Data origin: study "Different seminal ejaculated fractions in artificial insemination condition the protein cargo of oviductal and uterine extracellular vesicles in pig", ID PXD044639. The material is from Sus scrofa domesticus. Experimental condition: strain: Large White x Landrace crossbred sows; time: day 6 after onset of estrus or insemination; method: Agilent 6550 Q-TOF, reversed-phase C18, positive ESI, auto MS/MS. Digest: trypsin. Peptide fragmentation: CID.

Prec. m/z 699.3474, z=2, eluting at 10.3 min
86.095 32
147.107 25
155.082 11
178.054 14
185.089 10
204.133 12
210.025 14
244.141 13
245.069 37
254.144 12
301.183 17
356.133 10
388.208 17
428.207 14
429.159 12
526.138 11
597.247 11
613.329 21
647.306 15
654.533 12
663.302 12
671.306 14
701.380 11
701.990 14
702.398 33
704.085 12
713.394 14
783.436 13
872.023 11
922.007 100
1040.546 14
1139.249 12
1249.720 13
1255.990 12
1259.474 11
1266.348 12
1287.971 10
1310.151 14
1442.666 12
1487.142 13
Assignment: N[Deamidated]ELGAEAVGPASPGK
Estimated confidence: leaning
Close rivals: NELGAEAVGPASPGK picked at isotope +1 [doubtful]
Neutral mass: 1396.680 Da
Interpreted peaks (first sequence):
86.095 32 immonium L/I
147.107 25 ?
155.082 11 ?
178.054 14 ?
185.089 10 ?
204.133 12 y2
210.025 14 ?
244.141 13 ?
245.069 37 ?
254.144 12 ?
301.183 17 y3
356.133 10 ?
388.208 17 ?
428.207 14 ?
429.159 12 ?
526.138 11 ?
597.247 11 b6-H2O
613.329 21 y7
647.306 15 ?
654.533 12 ?
663.302 12 ?
671.306 14 ?
701.380 11 ?
701.990 14 ?
702.398 33 ?
704.085 12 ?
713.394 14 ?
783.436 13 y9
872.023 11 ?
922.007 100 ?
1040.546 14 y12
1139.249 12 ?
1249.720 13 ?
1255.990 12 ?
1259.474 11 ?
1266.348 12 ?
1287.971 10 ?
1310.151 14 ?
1442.666 12 ?
1487.142 13 ?